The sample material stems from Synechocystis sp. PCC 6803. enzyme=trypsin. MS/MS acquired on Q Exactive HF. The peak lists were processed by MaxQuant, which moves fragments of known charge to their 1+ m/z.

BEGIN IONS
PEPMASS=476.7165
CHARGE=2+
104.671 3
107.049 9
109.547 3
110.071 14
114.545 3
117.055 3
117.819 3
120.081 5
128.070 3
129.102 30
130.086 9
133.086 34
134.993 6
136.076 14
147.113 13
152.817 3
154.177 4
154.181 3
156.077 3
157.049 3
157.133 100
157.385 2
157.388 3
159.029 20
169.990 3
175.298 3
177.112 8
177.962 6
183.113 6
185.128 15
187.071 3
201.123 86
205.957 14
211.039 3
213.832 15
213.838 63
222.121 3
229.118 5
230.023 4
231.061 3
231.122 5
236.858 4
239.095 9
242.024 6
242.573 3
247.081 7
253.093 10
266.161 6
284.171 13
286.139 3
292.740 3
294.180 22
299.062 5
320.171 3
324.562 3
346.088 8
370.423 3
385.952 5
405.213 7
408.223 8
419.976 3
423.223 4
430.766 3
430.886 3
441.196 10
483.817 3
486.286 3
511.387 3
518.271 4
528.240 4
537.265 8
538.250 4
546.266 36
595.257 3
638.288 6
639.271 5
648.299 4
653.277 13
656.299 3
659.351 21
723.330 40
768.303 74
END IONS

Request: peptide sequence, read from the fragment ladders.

Taking the precursor at m/z 476.7165 with its charge of 2+, we get a neutral mass of 951.418 Da.

y series, read from the C-terminus, beginning at water plus a proton (19.018):
y1 147.113: +128.095 = K
y2 294.180: +147.067 = F
y3 423.223: +129.043 = E
y4 538.250: +115.027 = D
y5 653.277: +115.027 = D
y6 768.303: +115.026 = D
Intact peptide (MH+) less the final y ion: 184.12 = a gap that could be A + L/I

These steps get as far as <184.12>DDDEFK, leaving the gaps open.

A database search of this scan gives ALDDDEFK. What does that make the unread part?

AL weighs 184.121, for the gap of 184.12.
Calculated mass 951.419 Da; observed 951.418 Da.

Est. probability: 0.99
Peak identities: {"imm. F": 120.081, "y1-18": 129.102, "y1-17": 130.086, "y1": 147.113, "a2": 157.133, "b2": 185.128, "y2": 294.180, "DDD internal": 346.088, "y3-18": 405.213, "y3": 423.223, "y7^2": 441.196, "y4": 538.250, "y5": 653.277, "y6": 768.303}